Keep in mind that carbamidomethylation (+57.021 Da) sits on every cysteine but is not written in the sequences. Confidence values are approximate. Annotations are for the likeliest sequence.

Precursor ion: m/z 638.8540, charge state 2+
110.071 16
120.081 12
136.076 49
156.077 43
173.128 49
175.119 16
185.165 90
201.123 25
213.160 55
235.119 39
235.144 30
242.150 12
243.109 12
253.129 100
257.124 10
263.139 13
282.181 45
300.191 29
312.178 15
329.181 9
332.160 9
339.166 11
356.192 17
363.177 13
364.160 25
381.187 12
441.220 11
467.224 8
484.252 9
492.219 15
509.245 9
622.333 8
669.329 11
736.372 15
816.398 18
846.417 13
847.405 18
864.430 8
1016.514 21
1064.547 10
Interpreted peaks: 156.08 y1 +H, 253.13 y2 +P, 381.19 y3 +Q, 509.25 y4 +Q, 622.33 y5 +L, 736.37 y6 +N, 864.43 y7 +Q, 1064.55 y9 +SI, 213.16 b2 +VL, 300.19 b3 +S, 235.12 y2-H2O, 363.18 y3-H2O, 364.16 y3-NH3, 492.22 y4-NH3, 847.41 y7-NH3, 282.18 b3-H2O, 185.17 a2, 173.13 int LS-CO, 201.12 int LS, 242.15 int IQ, 243.11 int QN, 257.12 int QQ, 329.18 int SIQ, 356.19 int IQN, 484.25 int QNLQ, 110.07 Imm-H
Best match: VLSIQNLQQPH - 99%
Formula: C56H93N17O17 | Error: -0.1 ppm | Intensity explained: 74% | Bond coverage: 9 of 10 | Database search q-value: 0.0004 | Observed mass: 1275.693 Da | Peptide ends: one end was not made by the enzyme

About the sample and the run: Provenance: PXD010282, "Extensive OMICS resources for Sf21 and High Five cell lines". Organisms in this study: Spodoptera frugiperda and Trichoplusia ni. Conditions of this sample: strain: Sf21; material: cells; extract: tryptic peptides, high pH reversed-phase prefractionated; method: MaxQuant Andromeda peak list, HCD FTMS. The peptides come from proteins digested with trypsin. Fragments with a clear isotope pattern were recalculated as singly charged ions.